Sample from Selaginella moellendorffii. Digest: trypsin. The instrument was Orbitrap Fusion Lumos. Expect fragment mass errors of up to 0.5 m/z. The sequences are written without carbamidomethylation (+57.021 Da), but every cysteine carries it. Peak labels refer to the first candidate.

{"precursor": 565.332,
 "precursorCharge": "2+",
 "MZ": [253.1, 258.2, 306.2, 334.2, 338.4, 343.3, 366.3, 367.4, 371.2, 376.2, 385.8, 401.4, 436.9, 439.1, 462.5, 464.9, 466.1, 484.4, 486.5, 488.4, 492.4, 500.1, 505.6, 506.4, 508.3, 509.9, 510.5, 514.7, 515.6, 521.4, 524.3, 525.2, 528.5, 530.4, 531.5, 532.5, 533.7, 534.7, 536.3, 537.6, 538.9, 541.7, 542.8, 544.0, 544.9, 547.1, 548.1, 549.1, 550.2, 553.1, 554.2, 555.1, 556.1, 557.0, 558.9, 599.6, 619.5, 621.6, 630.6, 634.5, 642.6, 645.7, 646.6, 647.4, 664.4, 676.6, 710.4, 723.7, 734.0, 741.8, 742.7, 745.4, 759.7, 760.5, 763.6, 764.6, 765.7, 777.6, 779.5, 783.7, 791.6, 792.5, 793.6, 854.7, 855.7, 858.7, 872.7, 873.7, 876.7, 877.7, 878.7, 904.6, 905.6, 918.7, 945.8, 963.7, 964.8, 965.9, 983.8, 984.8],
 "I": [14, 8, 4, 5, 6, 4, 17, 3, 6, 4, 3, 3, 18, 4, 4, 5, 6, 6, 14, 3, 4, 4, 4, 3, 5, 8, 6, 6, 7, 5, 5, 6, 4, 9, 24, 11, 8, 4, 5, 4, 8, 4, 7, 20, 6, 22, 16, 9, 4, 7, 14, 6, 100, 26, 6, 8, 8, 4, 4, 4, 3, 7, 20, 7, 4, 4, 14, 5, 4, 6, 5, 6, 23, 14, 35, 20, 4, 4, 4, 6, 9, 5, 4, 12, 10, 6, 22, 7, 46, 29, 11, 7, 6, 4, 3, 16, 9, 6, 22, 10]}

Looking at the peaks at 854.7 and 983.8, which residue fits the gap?
They sit 129.1 apart, and that matches glutamate (E) (residue mass 129.0).

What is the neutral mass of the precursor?
It is 1128.649 Da, since (m/z − 1.00728) × 2 gives that value.

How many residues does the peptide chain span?
10 residues long.

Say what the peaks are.
531.5 -> y4 | 646.6 -> y5 | 759.7 -> y6 | 872.7 -> y7 | 436.9 -> y7++ | 486.5 -> y8++ | 258.2 -> b3 | 484.4 -> b5 | 599.6 -> b6 | 854.7 -> b8 | 983.8 -> b9 | 556.1 -> parent-H2O++ | 532.5 -> y4 13C | 647.4 -> y5 13C | 760.5 -> y6 13C | 873.7 -> y7 13C | 984.8 -> b9 13C

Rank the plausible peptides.
1. TGVLLDRVEK, 0.99

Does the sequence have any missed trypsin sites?
1, on the C-terminal side of R7.